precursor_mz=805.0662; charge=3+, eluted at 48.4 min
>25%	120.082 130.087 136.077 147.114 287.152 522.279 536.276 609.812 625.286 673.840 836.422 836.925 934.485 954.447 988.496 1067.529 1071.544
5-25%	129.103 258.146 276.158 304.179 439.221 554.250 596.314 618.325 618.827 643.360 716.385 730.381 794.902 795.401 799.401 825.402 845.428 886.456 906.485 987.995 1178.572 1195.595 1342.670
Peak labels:
147.114 y(1)
276.158 y(2)
439.221 y(3)
554.250 y(4)
625.286 y(5)
825.402 y(7)
954.447 y(8)
1067.529 y(9)
1195.595 y(10)
1342.670 y(11)
304.179 b(2)
643.360 b(5)
934.485 b(7)
1071.544 b(8)
536.276 b(8)^2
609.812 b(9)^2
673.840 b(10)^2
730.381 b(11)^2
794.902 b(12)^2
845.428 b(13)^2
987.995 b(16)^2
129.103 y(1)-H2O
130.087 y(1)-NH3
258.146 y(2)-H2O
1178.572 y(10)-NH3
287.152 b(2)-NH3
836.422 b(13)-H2O^2
886.456 b(14)-NH3^2
906.485 a(7)
799.401 precursor-NH3^3
120.082 immonium F
136.077 immonium Y
795.401 b(12)^2 isotope
836.925 b(13)-H2O^2 isotope
988.496 b(16)^2 isotope
Rank 1: FRPELYQHFQIETVADYEK [99%]
Chemical formula: C112H161N27O33
Calculated mass: 2412.1750 Da
Bond coverage: 14 of 18
Neutral mass: 2412.177 Da

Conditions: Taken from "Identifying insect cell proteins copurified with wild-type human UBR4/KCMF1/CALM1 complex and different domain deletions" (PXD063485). Sample from Trichoplusia ni. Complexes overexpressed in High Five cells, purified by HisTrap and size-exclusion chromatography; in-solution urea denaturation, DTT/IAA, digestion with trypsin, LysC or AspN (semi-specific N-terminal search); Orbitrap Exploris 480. Cleavage enzyme: trypsin. Peptides were fragmented with HCD and the spectra were recorded on Orbitrap Exploris 480.